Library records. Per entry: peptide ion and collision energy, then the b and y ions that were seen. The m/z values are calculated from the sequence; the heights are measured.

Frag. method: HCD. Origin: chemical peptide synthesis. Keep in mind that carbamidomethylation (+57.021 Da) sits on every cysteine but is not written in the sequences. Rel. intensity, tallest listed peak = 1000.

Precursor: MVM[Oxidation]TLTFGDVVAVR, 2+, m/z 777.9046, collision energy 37
175.119 363 y1
231.116 213 b2
274.187 34 y2
345.224 105 y3
378.152 219 b3
444.293 88 y4
479.199 71 b4
543.361 458 y5
658.388 100 y6
693.331 27 b6
715.410 417 y7
862.478 549 y8
963.526 1000 y9
1076.610 333 y10
1177.658 345 y11

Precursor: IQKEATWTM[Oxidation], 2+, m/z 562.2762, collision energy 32
166.053 1000 y1
242.150 302 b2
267.101 967 y2
370.245 32 b3
453.180 125 y3
499.287 110 b4
505.734 14 y8(2+)
554.228 53 y4
570.325 101 b5
625.265 20 y5
671.372 96 b6
857.452 80 b7
882.403 485 y7
958.499 55 b8
1010.461 155 y8

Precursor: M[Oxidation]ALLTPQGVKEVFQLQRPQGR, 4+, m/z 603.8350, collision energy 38
175.119 451 y1
219.080 558 b2
232.140 59 y2
332.164 431 b3
457.252 367 y4
491.781 61 y8(2+)
495.948 60 y12(3+)
547.978 65 y14(3+)
565.315 238 y9(2+)
590.664 125 y15(3+)
614.849 403 y10(2+)
623.015 628 y16(3+)
642.355 69 b12(2+)
656.697 123 y17(3+)
679.370 730 y11(2+)
743.418 788 y12(2+)
792.952 157 y13(2+)
821.463 1000 y14(2+)
828.428 55 b8
885.492 333 y15(2+)
934.018 691 y16(2+)
984.542 124 y17(2+)

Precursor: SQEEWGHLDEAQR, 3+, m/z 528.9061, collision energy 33
175.119 539 y1
216.098 902 b2
303.178 63 y2
345.140 121 b3
374.215 224 y3
434.717 588 y7(2+)
463.228 638 y8(2+)
503.257 403 y4
556.268 713 y9(2+)
618.284 630 y5
620.789 274 y10(2+)
685.310 1000 y11(2+)
731.368 647 y6
868.427 196 y7
925.449 351 y8

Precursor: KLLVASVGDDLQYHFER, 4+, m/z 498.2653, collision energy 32
175.119 177 y1
242.186 16 b2
294.648 63 y4(2+)
304.162 111 y2
306.708 17 b6(2+)
355.270 87 b3
376.180 58 y5(2+)
440.209 71 y6(2+)
451.230 344 y3
454.339 214 b4
496.751 248 y7(2+)
525.376 297 b5
554.265 319 y8(2+)
588.289 511 y4
611.778 169 y9(2+)
612.408 571 b6
640.289 1000 y10(2+)
689.823 83 y11(2+)
711.476 32 b7
733.339 45 y12(2+)
751.352 684 y5
879.411 384 y6
992.495 55 y7
1107.522 41 y8
1279.570 35 y10

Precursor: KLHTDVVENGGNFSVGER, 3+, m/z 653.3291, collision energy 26
175.119 79 y1
242.186 13 b2
298.164 16 b5(2+)
304.162 47 y2
347.698 115 b6(2+)
361.183 415 y3
379.245 80 b3
397.232 239 b7(2+)
404.701 48 y7(2+)
460.251 308 y4
461.753 302 b8(2+)
480.293 13 b4
518.775 189 b9(2+)
547.283 1000 y5
547.285 1000 b10(2+)
575.796 133 b11(2+)
583.265 62 y11(2+)
595.320 72 b5
632.818 325 b12(2+)
694.352 579 y6
706.352 213 b13(2+)
749.868 66 b14(2+)
793.457 339 b7
808.395 266 y7
858.900 16 y16(2+)
865.416 266 y8
922.438 486 y9
1036.481 327 y10
1093.564 48 b10
1150.585 78 b11
1165.523 101 y11
1264.628 56 b12

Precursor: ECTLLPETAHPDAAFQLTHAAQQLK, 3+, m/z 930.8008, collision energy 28
147.113 11 y1
260.197 8 y2
290.081 78 b2
388.255 13 y3
391.128 130 b3
398.227 10 y7(2+)
448.751 10 y8(2+)
504.212 170 b4
505.293 5 y9(2+)
516.314 12 y4
569.322 3 y10(2+)
587.351 25 y5
617.296 86 b5
642.857 4 y11(2+)
658.388 31 y6
795.447 27 y7
819.934 57 y15(2+)
888.463 67 y16(2+)
896.495 28 y8
923.982 21 y17(2+)
974.505 41 y18(2+)
1009.579 14 y9
1039.027 21 y19(2+)
1087.553 1000 y20(2+)
1137.637 11 y10
1144.095 129 y21(2+)
1152.535 8 b10
1200.637 39 y22(2+)
1251.161 66 y23(2+)
1284.706 10 y11
1355.743 6 y12
1426.780 13 y13
1638.860 51 y15

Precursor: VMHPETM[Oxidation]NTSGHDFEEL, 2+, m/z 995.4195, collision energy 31
132.102 18 y1
231.116 15 b2
368.175 1000 b3
594.270 36 b5
669.782 43 b12(2+)
727.295 198 b13(2+)
789.341 58 y6
800.830 52 b14(2+)
811.836 36 y14(2+)
846.363 48 y7
865.351 97 b15(2+)
880.365 53 y15(2+)
929.872 69 b16(2+)
933.395 51 y8
1034.443 19 y9
1057.444 18 b9
1144.476 19 b10
1148.485 18 y10
1201.498 51 b11
1338.557 16 b12
1396.568 21 y12
1622.664 150 y14

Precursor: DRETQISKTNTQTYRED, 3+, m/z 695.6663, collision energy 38
134.045 41 y1
251.616 11 b4(2+)
263.087 18 y2
272.135 77 b2
315.646 67 b5(2+)
372.188 13 b6(2+)
401.178 102 b3
415.704 65 b7(2+)
419.188 149 y3
502.226 233 b4
530.275 213 b9(2+)
582.252 271 y4
587.297 70 b10(2+)
628.299 80 y10(2+)
630.284 1000 b5
637.820 26 b11(2+)
671.815 34 y11(2+)
683.299 613 y5
743.368 537 b6
752.374 19 b13(2+)
811.358 391 y6
830.400 498 b7
912.406 491 y7
958.495 301 b8
1026.449 477 y8
1059.543 25 b9
1127.496 487 y9
1173.586 15 b10
1255.591 71 y10
1342.623 91 y11